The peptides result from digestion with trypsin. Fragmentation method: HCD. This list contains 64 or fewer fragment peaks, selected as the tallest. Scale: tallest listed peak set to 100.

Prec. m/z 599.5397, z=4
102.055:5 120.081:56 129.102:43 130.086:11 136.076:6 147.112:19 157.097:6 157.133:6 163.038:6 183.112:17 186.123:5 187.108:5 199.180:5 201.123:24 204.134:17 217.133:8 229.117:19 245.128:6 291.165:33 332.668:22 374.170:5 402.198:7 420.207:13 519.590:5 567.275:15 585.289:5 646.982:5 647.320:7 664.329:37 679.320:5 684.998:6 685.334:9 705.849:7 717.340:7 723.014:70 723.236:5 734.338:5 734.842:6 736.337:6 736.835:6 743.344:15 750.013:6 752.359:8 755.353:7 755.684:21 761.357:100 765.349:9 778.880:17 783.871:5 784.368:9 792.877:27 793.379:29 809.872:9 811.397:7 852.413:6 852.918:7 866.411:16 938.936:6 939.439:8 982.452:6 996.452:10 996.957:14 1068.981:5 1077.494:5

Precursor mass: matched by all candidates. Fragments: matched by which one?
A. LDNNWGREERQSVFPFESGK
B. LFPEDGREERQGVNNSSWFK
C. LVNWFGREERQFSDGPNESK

Result: A, LDNNWGREERQSVFPFESGK.

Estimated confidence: high, 99%
Explained peaks: 102.055 -> imm(E), 120.081 -> imm(F), 129.102 -> y_1-H2O, 130.086 -> y_1-NH3, 147.112 -> y_1, 186.123 -> y_2-H2O, 187.108 -> y_2-NH3, 201.123 -> a_2, 204.134 -> y_2, 217.133 -> internal FP-CO, 229.117 -> b_2, 245.128 -> internal FP, 291.165 -> y_3, 332.668 -> y_6^2, 374.170 -> internal PFE, 402.198 -> y_4-H2O, 420.207 -> y_4, 567.275 -> y_5, 646.982 -> y_16^3, 647.320 -> y_16^3 13C, 664.329 -> y_6, 684.998 -> y_17^3, 685.334 -> y_17^3 13C, 705.849 -> y_12^2, 723.014 -> y_18^3, 734.338 -> b_12-H2O^2, 734.842 -> b_12-H2O^2 13C, 743.344 -> b_12^2, 761.357 -> y_19^3, 783.871 -> b_13-H2O^2, 784.368 -> b_13-NH3^2, 792.877 -> b_13^2, 793.379 -> y_7-H2O, 811.397 -> y_7, 866.411 -> b_14^2